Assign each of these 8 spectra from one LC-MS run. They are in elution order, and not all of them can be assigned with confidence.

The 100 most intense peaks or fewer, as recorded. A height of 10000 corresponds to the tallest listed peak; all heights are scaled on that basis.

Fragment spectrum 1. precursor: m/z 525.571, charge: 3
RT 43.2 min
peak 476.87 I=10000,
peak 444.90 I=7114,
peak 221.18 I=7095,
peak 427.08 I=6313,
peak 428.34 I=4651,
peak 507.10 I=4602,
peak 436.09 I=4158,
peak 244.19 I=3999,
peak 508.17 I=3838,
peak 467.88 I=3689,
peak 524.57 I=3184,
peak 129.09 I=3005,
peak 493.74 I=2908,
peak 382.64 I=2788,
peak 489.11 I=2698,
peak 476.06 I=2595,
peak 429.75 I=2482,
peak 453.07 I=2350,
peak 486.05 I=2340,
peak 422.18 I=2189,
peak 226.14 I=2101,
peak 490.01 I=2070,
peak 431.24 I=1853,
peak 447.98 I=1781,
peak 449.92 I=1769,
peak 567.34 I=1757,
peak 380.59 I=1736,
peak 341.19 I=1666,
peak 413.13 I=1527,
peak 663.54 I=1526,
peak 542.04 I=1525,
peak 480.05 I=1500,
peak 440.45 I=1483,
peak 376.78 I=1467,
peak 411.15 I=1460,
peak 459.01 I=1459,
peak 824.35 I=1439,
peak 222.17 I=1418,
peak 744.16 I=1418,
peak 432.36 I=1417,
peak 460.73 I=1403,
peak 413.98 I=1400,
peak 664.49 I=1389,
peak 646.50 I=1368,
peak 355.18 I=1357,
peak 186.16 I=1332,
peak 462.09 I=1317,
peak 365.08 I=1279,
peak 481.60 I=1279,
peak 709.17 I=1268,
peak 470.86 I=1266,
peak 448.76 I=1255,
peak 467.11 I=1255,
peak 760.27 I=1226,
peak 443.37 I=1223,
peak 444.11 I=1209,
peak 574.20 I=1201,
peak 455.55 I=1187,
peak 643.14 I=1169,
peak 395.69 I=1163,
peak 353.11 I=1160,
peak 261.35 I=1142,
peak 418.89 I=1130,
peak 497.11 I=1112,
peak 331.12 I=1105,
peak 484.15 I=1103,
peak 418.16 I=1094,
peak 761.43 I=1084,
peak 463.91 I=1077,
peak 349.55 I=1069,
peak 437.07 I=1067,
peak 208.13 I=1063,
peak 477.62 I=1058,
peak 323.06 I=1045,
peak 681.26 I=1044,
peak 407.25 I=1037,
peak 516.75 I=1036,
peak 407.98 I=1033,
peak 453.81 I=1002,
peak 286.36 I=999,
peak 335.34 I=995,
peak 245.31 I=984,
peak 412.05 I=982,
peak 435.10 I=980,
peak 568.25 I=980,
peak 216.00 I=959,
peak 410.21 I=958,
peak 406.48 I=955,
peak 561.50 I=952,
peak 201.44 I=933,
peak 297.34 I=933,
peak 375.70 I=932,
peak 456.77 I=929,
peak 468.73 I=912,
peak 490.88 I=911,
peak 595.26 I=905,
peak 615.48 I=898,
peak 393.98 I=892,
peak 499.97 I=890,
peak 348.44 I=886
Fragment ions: {"462.09": "y4", "760.27": "y7", "542.04": "y10++", "744.16": "b6", "129.09": "y1-H2O", "221.18": "a2"}
Leading candidate: TFDEHNAPNSNSNK - 0.35

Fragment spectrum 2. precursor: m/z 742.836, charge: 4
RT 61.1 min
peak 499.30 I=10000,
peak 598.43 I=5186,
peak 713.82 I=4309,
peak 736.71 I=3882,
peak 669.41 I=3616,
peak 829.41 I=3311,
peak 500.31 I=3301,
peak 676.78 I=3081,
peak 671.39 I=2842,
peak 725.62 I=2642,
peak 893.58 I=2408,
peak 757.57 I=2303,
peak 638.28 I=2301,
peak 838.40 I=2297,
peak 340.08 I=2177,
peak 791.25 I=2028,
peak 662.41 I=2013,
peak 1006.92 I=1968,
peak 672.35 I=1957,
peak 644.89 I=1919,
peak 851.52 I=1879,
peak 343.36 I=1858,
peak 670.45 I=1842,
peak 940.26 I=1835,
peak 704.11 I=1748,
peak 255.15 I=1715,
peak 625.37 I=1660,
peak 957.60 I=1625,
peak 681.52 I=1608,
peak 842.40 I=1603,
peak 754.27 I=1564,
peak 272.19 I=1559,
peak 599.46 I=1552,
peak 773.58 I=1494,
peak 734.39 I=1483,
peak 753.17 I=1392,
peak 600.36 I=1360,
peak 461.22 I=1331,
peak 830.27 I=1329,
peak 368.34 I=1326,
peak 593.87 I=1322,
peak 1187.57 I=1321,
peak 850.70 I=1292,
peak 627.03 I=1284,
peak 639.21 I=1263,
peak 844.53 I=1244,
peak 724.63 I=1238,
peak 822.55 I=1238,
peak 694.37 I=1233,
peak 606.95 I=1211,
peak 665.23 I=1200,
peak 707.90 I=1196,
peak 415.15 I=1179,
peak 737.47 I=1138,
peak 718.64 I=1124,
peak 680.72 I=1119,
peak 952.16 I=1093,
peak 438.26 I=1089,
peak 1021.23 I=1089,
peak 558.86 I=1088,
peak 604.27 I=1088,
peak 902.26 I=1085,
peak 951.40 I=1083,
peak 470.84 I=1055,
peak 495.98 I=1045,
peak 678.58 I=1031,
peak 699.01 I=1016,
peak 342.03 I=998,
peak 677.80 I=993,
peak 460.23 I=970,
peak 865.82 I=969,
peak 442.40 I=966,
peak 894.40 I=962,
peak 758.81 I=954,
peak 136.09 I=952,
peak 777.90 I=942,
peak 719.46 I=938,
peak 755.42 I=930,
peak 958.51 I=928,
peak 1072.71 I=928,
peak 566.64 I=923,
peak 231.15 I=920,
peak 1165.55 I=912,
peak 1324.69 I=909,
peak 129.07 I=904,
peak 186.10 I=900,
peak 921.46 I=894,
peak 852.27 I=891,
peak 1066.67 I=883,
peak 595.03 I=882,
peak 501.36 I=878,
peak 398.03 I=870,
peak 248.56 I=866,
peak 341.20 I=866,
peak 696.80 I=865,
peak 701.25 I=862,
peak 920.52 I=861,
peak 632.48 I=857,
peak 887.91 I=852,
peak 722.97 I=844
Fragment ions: nothing assigned
Leading candidate: not identified

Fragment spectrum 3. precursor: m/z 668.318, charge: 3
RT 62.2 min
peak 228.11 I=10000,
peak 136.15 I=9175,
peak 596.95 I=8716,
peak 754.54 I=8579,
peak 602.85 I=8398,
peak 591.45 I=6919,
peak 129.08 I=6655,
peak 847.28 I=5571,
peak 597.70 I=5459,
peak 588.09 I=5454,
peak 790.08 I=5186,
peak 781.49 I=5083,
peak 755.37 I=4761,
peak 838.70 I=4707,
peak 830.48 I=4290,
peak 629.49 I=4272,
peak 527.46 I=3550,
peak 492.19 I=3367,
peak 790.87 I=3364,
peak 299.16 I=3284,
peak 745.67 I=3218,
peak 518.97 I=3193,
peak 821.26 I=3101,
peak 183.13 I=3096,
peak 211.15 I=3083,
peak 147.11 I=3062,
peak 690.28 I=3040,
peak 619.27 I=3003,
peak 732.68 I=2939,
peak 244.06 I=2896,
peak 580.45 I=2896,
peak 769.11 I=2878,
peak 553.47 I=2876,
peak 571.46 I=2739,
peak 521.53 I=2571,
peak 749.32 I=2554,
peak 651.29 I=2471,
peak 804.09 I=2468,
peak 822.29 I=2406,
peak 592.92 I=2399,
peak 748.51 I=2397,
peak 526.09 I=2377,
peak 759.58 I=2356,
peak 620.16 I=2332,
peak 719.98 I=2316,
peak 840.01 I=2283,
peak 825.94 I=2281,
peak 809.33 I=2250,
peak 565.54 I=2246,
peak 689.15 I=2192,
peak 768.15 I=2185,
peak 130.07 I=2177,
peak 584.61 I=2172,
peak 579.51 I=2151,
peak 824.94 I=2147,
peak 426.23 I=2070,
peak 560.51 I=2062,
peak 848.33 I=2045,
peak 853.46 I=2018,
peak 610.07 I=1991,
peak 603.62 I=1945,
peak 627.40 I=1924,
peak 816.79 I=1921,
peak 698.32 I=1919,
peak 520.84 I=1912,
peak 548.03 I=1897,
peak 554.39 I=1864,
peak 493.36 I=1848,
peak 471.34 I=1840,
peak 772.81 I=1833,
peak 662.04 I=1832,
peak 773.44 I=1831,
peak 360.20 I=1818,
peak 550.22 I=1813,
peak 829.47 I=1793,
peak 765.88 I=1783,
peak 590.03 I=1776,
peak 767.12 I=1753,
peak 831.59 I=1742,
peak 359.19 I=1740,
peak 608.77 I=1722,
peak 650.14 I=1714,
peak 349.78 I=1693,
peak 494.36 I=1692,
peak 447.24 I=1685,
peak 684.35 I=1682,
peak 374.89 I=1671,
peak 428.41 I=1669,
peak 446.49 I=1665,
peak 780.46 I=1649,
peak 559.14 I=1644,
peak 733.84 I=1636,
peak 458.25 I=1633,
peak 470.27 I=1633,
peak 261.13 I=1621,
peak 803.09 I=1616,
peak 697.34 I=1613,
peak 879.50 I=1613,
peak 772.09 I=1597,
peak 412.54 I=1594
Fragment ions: nothing assigned
Leading candidate: no reliable match

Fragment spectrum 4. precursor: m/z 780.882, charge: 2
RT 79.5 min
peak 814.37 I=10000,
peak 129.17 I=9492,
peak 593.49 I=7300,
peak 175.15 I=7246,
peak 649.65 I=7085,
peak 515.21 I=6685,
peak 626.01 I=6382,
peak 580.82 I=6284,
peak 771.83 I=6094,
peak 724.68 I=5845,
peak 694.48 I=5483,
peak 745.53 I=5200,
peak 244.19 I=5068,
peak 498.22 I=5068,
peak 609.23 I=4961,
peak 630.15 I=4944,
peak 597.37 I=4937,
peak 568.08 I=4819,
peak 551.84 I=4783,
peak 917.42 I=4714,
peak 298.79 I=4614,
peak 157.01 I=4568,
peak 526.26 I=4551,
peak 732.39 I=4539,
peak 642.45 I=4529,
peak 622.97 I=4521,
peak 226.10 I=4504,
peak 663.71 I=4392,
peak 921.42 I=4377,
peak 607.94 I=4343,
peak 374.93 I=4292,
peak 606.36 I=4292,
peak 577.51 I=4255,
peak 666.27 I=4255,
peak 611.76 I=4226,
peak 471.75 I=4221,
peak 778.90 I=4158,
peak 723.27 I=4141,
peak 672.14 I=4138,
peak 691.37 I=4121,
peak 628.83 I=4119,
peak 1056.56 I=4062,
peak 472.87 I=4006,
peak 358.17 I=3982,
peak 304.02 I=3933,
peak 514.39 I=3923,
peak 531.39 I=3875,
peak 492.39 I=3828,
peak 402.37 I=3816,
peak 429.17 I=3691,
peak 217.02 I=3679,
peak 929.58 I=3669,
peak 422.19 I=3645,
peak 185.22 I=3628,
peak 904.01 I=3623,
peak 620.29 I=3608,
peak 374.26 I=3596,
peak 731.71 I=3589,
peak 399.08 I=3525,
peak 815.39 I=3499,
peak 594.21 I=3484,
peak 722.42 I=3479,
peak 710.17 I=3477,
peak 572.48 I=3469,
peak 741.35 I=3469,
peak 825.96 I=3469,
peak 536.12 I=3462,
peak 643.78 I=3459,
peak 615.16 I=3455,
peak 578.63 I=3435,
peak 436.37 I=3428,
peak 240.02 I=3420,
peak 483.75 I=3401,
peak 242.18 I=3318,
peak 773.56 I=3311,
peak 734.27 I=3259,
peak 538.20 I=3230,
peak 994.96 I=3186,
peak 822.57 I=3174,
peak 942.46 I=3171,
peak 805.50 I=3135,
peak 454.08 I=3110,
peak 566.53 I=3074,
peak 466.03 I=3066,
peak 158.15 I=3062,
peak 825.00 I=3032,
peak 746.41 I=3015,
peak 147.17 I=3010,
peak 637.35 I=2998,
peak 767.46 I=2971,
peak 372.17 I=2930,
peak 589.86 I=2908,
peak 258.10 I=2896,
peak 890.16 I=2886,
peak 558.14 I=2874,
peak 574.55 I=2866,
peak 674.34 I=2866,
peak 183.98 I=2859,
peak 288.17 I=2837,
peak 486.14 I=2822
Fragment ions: {"175.15": "y1", "515.21": "y4", "745.53": "y6", "917.42": "b8", "637.35": "b11++", "1056.56": "y9-H3PO4", "288.17": "y2 or b3-H2O", "731.71": "precursor-H3PO4++", "771.83": "precursor-H2O++", "746.41": "y6 isotope"}
Leading candidate: FGTTNKS[+79.9663]TENLLR - 0.85; alternatively FGTTNKST[+79.9663]ENLLR - 0.05
The site of the modification is ambiguous.
Explained intensity: 11%; Bonds covered: 5 of 12; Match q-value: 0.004

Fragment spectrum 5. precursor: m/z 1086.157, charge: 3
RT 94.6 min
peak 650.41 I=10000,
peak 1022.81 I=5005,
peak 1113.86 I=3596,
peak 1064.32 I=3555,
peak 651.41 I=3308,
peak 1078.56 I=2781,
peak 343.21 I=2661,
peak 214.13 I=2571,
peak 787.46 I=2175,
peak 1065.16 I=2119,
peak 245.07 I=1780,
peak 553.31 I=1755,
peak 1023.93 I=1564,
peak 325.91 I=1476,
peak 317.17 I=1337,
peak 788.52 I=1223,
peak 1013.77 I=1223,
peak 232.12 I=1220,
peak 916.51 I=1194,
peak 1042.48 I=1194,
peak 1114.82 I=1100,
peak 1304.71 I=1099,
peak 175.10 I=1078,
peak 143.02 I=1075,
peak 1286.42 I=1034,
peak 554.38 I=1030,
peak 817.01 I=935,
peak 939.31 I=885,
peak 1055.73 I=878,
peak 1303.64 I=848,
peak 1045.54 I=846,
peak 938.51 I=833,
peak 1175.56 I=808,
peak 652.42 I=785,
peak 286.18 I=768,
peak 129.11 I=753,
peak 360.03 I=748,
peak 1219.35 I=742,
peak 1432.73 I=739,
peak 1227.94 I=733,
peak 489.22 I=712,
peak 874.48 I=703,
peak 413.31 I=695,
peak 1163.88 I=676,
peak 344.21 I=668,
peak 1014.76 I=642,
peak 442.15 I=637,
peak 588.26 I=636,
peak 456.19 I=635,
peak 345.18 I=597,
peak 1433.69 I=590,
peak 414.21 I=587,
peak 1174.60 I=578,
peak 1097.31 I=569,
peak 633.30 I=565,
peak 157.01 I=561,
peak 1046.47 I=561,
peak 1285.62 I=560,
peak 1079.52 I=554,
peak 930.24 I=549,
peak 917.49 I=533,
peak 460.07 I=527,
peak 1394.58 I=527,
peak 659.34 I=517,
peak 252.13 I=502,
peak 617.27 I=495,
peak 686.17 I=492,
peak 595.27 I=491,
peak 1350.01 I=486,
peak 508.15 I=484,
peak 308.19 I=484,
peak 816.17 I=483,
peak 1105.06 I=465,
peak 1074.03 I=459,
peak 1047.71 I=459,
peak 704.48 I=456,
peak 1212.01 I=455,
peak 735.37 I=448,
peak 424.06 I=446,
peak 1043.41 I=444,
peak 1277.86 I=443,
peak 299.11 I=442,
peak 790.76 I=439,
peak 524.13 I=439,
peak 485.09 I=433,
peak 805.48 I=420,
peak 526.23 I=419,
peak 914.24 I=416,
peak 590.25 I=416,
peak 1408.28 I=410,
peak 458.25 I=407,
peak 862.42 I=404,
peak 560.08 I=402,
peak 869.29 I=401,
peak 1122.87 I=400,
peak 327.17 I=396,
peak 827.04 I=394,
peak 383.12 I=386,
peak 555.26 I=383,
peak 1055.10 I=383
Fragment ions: nothing assigned
Leading candidate: unassigned

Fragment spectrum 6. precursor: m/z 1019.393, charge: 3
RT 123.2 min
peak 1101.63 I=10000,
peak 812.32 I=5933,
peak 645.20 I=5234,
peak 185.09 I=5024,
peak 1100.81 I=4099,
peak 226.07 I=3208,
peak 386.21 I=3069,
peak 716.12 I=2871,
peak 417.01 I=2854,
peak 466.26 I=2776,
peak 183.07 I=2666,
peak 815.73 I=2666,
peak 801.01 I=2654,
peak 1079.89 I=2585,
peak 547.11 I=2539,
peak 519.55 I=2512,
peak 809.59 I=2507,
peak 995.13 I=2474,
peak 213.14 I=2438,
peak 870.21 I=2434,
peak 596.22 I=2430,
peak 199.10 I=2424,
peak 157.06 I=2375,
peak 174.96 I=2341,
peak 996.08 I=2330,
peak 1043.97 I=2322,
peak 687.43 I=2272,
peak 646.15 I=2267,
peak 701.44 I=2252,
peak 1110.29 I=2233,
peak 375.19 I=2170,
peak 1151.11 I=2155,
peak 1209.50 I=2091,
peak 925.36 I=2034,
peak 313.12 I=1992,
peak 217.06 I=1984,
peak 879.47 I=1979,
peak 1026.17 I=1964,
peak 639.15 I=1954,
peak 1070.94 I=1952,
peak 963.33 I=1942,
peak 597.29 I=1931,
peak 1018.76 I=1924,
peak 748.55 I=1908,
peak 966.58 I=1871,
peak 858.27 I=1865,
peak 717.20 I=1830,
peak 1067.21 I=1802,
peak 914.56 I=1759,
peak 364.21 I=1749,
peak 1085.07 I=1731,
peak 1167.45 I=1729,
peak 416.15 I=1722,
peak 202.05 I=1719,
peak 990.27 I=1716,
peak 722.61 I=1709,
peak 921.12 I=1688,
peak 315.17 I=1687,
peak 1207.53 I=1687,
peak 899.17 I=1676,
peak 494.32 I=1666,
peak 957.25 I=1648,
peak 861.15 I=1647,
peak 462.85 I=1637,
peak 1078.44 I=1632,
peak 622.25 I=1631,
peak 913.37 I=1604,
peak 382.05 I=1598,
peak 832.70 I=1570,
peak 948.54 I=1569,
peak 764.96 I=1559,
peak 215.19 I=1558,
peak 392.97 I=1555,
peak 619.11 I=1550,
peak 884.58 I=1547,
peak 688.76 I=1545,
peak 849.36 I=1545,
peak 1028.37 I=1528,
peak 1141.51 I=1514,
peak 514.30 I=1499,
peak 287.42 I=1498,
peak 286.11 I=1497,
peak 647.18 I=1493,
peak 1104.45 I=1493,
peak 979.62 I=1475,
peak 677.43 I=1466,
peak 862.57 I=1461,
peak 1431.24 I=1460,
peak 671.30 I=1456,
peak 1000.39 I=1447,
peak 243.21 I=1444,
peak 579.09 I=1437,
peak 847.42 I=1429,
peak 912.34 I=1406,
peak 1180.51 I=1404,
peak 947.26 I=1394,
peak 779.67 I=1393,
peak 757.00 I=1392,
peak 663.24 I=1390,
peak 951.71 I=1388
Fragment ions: {"174.96": "y1", "687.43": "y5", "1078.44": "y8", "1207.53": "y9", "547.11": "b5", "925.36": "b15++", "1101.63": "y17-H3PO4++", "226.07": "b2-H2O", "1104.45": "b10-H2O", "313.12": "b3-H2O or y2-H2O"}
Leading candidate: ENSSELPDSYDYS[+79.9663]DS[+79.9663]EFEDNLERR - 0.25; alternatively ENSSELPDSYDY[+79.9663]SDS[+79.9663]EFEDNLERR - 0.10; alternatively ENSSELPDSY[+79.9663]DYSDS[+79.9663]EFEDNLERR - 0.05; alternatively ENS[+79.9663]SELPDSYDYSDS[+79.9663]EFEDNLERR - 0.05
The site of the modification is ambiguous.

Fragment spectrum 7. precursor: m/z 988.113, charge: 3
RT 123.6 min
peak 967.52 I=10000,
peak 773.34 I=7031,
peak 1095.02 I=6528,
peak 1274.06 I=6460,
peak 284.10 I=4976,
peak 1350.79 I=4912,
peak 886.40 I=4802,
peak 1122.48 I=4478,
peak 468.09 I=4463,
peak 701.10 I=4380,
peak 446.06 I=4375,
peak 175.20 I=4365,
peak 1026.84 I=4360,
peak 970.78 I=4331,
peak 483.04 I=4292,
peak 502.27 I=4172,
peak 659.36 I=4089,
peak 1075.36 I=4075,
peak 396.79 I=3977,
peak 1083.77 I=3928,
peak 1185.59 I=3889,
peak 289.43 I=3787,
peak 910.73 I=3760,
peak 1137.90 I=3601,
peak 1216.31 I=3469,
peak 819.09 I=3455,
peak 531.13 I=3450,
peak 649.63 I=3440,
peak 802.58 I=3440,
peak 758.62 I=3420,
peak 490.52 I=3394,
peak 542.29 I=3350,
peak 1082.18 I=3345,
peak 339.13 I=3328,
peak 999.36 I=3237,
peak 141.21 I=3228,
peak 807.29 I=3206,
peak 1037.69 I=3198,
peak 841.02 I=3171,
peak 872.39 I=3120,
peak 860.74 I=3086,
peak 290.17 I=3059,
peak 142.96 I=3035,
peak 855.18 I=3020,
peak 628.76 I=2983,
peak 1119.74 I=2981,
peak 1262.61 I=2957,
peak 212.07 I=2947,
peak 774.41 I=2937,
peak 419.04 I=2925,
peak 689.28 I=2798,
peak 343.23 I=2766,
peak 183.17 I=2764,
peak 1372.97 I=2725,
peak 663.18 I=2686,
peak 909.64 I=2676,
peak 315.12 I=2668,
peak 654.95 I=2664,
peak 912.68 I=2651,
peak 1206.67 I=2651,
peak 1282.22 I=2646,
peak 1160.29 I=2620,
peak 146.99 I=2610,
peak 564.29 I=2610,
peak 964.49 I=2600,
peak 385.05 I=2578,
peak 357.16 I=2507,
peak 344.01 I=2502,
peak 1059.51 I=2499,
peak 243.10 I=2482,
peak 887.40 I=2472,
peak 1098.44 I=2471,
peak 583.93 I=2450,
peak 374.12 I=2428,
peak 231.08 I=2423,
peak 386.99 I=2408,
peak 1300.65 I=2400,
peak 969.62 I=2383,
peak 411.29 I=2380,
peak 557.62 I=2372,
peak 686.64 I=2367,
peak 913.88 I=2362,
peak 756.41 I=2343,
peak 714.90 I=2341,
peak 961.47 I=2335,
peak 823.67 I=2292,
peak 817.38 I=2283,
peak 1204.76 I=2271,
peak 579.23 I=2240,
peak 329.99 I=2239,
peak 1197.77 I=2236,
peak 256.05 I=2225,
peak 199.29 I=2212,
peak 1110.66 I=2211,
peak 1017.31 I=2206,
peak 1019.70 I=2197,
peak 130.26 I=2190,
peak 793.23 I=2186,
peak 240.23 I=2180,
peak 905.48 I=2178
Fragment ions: {"175.20": "y1", "290.17": "y2", "531.13": "y4", "659.36": "y5", "773.34": "y6", "886.40": "y7", "1216.31": "b21++", "756.41": "y6-NH3", "969.62": "y8-H3PO4", "1098.44": "y9-H3PO4", "1185.59": "y10-H3PO4", "1300.65": "y11-H3PO4", "1110.66": "y19-H3PO4++", "1160.29": "y20-H3PO4++", "1282.22": "y22-H3PO4++", "774.41": "y6 isotope", "887.40": "y7 isotope"}
Leading candidate: STLDEVFGRETVDDDSET[+79.9663]LNQLQDR - 0.45; alternatively STLDEVFGRETVDDDS[+79.9663]ETLNQLQDR - 0.15; alternatively ST[+79.9663]LDEVFGRETVDDDSETLNQLQDR - 0.10; alternatively S[+79.9663]TLDEVFGRETVDDDSETLNQLQDR - 0.10
The site of the modification is ambiguous.

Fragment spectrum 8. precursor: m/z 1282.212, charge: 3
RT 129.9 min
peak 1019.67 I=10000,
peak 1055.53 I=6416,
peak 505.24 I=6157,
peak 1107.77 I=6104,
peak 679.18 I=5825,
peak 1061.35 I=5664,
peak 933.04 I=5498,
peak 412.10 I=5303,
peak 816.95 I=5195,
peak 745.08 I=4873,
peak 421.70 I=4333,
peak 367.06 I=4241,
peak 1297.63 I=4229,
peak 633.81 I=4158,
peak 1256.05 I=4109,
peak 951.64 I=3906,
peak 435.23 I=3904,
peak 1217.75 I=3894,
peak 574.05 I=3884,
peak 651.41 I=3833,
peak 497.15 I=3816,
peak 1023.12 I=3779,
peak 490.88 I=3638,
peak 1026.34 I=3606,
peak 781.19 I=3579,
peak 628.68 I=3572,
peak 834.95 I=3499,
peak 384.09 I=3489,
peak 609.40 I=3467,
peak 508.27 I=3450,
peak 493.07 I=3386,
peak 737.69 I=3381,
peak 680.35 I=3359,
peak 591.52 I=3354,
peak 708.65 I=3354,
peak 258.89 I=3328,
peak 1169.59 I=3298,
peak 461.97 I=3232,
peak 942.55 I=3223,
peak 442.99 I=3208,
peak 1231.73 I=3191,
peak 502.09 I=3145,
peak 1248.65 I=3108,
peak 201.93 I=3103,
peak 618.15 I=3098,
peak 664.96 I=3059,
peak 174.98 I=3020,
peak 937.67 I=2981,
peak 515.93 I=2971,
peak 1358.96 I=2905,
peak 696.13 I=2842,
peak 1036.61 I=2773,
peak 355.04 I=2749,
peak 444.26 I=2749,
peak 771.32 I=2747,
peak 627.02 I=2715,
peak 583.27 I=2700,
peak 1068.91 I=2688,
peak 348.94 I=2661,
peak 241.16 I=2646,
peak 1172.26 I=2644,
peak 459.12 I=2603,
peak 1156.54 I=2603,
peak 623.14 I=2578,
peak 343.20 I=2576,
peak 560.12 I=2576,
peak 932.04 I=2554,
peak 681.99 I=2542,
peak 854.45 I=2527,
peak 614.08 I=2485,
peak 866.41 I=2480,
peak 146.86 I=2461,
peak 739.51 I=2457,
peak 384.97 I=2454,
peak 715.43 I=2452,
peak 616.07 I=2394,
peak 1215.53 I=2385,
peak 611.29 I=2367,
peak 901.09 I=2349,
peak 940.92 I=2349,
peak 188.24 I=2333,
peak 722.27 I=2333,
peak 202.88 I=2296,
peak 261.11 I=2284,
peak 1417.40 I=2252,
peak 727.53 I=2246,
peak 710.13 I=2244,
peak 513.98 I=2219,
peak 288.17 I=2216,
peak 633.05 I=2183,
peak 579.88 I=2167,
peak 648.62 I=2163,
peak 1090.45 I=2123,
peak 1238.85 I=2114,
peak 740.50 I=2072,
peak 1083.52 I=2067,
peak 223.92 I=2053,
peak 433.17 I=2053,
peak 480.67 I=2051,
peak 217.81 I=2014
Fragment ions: nothing assigned
Leading candidate: none found

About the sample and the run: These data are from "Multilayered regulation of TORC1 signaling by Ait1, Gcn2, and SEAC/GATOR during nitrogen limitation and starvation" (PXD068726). This one is from Saccharomyces cerevisiae. The study examines how the TORC1 regulators Ait1, Gcn2 and SEAC/GATOR tune TORC1 signalling in budding yeast as cells shift from glutamine to proline medium and then to complete nitrogen starvation. Phosphoproteomics, with total protein measured from the enrichment flow-through, is compared across mutant strains and nitrogen conditions. The digesting enzyme was trypsin. The instrument used was Orbitrap Fusion Lumos. Expect fragment mass errors of up to 0.5 m/z.